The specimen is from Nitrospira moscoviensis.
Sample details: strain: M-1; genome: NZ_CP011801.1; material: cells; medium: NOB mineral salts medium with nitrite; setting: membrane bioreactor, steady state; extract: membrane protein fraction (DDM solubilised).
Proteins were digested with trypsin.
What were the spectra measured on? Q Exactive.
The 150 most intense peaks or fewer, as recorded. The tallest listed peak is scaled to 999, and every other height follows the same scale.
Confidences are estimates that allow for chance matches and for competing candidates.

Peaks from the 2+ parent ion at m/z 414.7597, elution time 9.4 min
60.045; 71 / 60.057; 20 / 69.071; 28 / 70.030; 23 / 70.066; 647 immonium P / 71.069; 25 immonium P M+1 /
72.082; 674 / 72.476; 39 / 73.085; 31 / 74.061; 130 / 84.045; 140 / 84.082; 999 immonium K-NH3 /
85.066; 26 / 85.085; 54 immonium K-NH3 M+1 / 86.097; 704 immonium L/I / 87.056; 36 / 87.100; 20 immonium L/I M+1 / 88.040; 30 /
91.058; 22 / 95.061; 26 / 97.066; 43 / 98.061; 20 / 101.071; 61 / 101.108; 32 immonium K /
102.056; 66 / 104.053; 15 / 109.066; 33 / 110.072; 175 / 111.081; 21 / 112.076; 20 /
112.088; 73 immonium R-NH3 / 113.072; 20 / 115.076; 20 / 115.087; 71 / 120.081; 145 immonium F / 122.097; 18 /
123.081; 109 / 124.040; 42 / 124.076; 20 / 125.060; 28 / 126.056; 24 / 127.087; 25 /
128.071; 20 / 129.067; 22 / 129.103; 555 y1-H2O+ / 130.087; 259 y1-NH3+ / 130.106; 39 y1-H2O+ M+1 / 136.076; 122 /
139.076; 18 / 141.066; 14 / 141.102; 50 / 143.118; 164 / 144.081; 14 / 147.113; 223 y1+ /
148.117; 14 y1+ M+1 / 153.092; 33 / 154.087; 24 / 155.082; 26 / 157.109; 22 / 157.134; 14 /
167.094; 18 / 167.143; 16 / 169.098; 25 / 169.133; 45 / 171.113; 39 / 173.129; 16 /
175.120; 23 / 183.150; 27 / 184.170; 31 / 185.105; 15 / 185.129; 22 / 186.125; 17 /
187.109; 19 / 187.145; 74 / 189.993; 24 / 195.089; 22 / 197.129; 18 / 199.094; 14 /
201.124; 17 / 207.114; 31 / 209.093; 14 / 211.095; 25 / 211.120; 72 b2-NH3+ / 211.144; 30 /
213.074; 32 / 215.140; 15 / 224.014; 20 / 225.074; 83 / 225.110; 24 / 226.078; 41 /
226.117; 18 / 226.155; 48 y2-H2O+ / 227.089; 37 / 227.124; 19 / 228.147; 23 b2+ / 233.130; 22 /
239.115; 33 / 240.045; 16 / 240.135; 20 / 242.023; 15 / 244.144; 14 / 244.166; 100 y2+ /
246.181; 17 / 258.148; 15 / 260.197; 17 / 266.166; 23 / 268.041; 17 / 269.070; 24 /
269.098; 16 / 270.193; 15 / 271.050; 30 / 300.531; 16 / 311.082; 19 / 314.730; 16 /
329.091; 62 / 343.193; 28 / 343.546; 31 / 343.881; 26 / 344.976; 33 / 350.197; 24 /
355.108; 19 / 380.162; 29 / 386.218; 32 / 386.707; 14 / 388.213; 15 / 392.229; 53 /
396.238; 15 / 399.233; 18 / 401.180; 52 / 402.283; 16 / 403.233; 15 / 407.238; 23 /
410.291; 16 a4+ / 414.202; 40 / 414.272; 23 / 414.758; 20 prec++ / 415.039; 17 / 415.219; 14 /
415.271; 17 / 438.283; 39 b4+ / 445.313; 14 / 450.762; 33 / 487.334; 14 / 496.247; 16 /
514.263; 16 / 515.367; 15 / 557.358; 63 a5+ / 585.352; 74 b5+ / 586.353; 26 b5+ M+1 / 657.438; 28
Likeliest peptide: ARPIFPK [0.75] / none of these [0.25]